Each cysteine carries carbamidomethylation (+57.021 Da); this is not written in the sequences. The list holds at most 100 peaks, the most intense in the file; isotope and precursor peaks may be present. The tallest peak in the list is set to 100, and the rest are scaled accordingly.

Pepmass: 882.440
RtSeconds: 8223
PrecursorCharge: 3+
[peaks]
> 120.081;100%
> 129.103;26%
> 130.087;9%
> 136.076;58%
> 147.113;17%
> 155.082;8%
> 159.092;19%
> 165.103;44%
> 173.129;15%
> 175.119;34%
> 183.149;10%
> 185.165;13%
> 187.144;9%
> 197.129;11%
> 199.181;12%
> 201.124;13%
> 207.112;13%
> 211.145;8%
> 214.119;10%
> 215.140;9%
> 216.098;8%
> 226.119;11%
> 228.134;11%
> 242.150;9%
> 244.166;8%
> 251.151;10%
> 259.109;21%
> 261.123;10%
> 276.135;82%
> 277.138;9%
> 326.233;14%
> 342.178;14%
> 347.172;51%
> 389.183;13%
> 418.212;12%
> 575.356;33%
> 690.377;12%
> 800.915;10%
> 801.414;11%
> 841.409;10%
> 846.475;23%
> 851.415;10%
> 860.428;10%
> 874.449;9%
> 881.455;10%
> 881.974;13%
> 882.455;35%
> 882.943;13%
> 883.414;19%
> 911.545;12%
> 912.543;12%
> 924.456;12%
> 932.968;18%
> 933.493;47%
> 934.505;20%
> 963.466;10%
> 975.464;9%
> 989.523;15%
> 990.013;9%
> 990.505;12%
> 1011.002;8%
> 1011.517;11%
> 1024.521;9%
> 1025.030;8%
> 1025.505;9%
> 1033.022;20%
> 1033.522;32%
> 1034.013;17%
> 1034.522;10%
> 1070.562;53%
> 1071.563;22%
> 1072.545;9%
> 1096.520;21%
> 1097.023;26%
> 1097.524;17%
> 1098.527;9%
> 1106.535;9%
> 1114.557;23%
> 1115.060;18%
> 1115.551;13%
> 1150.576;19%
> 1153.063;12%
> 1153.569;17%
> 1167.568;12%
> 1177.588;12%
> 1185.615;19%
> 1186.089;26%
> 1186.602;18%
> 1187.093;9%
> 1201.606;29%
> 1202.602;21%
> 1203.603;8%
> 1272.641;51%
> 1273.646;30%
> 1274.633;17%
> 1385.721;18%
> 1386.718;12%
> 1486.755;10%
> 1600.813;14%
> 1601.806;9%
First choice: FQAAYSLTYNTIAMHSGVDTSVLR, 0.99
Modified residues: none | Monoisotopic mass: 2644.2955 Da | Organism: Homo sapiens | Order taken from the database: F1-Q2, T8-Y9, G17-V18, T20-L23
Fragment assignments:
ion	m/z
Imm-F	120.081
Imm-Y	136.076
int SL-CO	173.129
y1+	175.119
int LT-CO	187.144
int LT-H2O	197.129
int SL	201.124
int LT	215.140
int NT	216.098
b2-NH3+	259.109
b2+	276.135
b2+ 13C	277.138
b3+	347.172
b4+	418.212
y5+	575.356
y6+	690.377
y15++	800.915
y15++ 13C	801.414
y8+	846.475
y17-NH3++	924.456
y17++	932.968
y9+	933.493
y9+ 13C	934.505
y18++	989.523
y19-NH3++	1024.521
y19-NH3++ 13C	1025.030
y19++	1033.022
y19++ 13C	1033.522
y10+	1070.562
y10+ 13C	1071.563
y20++	1114.557
y20++ 13C	1115.060
y22++	1185.615
y11+	1201.606
y11+ 13C	1202.602
y11+ 13C2	1203.603
y12+	1272.641
y12+ 13C	1273.646
y13+	1385.721
y13+ 13C	1386.718
y14+	1486.755
y15+	1600.813
y15+ 13C	1601.806

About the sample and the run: Taxonomy: Homo sapiens. Conditions of this sample: run type: fraction series; strain: HEK293; material: cells; dose: 250 µg peptide; fraction: 06. Proteolytic enzyme: trypsin. Fragment ions were generated by HCD.